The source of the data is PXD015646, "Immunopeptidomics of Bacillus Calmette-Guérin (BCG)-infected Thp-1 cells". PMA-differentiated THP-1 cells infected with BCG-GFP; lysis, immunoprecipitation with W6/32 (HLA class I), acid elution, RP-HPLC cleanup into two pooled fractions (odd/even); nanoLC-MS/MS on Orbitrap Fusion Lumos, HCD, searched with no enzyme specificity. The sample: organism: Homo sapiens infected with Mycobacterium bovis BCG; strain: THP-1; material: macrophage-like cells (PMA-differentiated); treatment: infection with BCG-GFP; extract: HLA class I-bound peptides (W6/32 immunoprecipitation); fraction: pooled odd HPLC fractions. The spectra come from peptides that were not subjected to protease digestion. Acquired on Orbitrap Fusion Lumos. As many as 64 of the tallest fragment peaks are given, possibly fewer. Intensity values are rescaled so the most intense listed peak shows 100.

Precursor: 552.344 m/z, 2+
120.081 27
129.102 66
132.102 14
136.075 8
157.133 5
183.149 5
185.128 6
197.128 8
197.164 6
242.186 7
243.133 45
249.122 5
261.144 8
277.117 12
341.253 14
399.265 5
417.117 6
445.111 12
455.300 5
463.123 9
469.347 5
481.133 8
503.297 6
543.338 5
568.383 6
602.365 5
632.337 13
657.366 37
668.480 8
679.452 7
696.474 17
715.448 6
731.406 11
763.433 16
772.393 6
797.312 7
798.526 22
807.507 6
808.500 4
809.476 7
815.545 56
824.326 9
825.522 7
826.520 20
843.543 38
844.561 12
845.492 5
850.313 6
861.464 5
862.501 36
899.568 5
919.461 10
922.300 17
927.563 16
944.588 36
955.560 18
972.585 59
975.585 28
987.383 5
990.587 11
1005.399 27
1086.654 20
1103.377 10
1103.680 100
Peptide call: KLVKNLFEL
Certainty: confident
Mods: none
Elemental formula: C53H90N12O13
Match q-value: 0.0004
Source protein: Vacuolar protein sorting-associated protein 4A (VPS4A, Q9UN37)
Position in protein: 207-215
Observed mass: 1102.673 Da
Peak assignments:
120.081 27 Imm-F
129.102 66 ?
132.102 14 y1
136.075 8 ?
157.133 5 ?
183.149 5 ?
185.128 6 ?
197.128 8 ?
197.164 6 ?
242.186 7 b2
243.133 45 y2-H2O
249.122 5 ?
261.144 8 y2
277.117 12 ?
341.253 14 b3
399.265 5 ?
417.117 6 ?
445.111 12 ?
455.300 5 int. LVKN
463.123 9 ?
469.347 5 b4
481.133 8 ?
503.297 6 int. KNLF
543.338 5 precursor-H2O++
568.383 6 ?
602.365 5 ?
632.337 13 ?
657.366 37 ?
668.480 8 a6
679.452 7 b6-NH3
696.474 17 b6
715.448 6 ?
731.406 11 ?
763.433 16 y6
772.393 6 ?
797.312 7 ?
798.526 22 ?
807.507 6 ?
808.500 4 ?
809.476 7 ?
815.545 56 a7
824.326 9 ?
825.522 7 ?
826.520 20 b7-NH3
843.543 38 b7
844.561 12 ?
845.492 5 ?
850.313 6 ?
861.464 5 ?
862.501 36 y7
899.568 5 ?
919.461 10 ?
922.300 17 ?
927.563 16 ?
944.588 36 a8
955.560 18 b8-NH3
972.585 59 b8
975.585 28 y8
987.383 5 ?
990.587 11 ?
1005.399 27 ?
1086.654 20 ?
1103.377 10 ?
1103.680 100 precursor